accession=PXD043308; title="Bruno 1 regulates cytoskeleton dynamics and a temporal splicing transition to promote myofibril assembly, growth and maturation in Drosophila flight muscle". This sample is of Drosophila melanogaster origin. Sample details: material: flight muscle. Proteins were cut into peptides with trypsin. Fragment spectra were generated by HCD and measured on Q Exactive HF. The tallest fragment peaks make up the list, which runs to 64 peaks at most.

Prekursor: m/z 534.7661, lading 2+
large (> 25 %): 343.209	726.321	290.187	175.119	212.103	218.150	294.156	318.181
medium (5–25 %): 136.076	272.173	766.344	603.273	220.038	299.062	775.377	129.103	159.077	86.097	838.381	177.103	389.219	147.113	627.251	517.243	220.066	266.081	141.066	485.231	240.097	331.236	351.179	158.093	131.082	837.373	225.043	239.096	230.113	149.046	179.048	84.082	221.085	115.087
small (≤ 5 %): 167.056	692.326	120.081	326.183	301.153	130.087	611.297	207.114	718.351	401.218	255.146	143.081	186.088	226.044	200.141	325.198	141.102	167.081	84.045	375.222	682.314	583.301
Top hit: VH(cam)GPYDPAR
Match probability: 0.55
Lower-ranked matches: other [0.45]
Observed mass: 1067.518 Da
Peaks accounted for: 136.076 = Imm-Y; 158.093 = y1-NH3; 175.119 = y1; 294.156 = b2; 325.198 = y3-H2O; 326.183 = y3-NH3; 343.209 = y3; 351.179 = b3; 485.231 = y8(2+); 583.301 = a5; 611.297 = b5; 718.351 = y6; 726.321 = b6; 775.377 = y7